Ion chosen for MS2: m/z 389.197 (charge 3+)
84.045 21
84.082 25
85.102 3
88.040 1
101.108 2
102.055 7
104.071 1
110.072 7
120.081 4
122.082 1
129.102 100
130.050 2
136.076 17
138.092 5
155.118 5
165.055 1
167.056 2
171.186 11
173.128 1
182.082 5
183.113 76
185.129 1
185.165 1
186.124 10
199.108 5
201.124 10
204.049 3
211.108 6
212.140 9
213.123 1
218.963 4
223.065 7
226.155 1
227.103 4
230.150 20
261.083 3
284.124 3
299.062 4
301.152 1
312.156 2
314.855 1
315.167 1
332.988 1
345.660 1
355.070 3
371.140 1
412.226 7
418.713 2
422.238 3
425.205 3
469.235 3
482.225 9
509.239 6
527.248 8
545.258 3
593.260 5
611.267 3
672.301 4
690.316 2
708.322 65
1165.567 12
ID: EVTKPEGKDY, probability 99%
Share of listed intensity explained: 38%
Cleavages seen: 7 of 9
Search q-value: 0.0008
From protein: Histone-binding protein RBBP7 (RBBP7, Q16576)
Measured neutral mass: 1164.569 Da
Order taken from the database: E1-V2, K8-D9
Assignments:
182.082,y1
425.205,y3
482.225,y4
611.267,y5
708.322,y6
418.713,y7(2+)
469.235,y8(2+)
593.260,y5-H2O
690.316,y6-H2O
345.660,y6-H2O(2+)
211.108,b2-H2O
312.156,b3-H2O
102.055,a1
201.124,a2
284.124,internal PEG
301.152,internal GKD
315.167,internal EGK
527.248,internal PEGKD
84.045,imm(E-H2O)
84.082,imm(K-NH3)
88.040,imm(D)
101.108,imm(K)
136.076,imm(Y)

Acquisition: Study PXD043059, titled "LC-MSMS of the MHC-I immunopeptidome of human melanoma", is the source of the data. The sample was obtained from Homo sapiens. Sample conditions: extract: MHC class I immunoprecipitated peptides. Proteolytic digestion was not part of the sample preparation. Instrument of acquisition: orbitrap.